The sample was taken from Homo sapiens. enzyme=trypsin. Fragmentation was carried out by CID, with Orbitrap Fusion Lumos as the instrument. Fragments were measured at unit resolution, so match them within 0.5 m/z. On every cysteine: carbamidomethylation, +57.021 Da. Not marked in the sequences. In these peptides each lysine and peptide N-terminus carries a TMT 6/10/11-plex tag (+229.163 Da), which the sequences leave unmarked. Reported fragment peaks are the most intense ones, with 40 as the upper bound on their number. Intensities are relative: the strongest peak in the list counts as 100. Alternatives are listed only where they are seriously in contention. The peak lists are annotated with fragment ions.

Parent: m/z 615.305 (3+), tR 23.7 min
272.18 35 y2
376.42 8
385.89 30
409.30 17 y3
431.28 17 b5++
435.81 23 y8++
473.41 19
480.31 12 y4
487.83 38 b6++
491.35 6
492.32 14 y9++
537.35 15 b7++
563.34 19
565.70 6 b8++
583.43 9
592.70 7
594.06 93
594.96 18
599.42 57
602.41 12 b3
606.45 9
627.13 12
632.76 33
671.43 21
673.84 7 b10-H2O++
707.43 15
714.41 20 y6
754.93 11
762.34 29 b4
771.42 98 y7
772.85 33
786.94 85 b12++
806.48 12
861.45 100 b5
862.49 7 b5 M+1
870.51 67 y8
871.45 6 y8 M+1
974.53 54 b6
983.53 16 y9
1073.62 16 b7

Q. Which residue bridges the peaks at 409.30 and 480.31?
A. Here the gap is 71.01, a match for alanine (A) with its residue mass of 71.04.

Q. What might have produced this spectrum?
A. QEDCVIVGSM(+15.99)AHPR
Estimated probability: 0.99
Other candidates: none found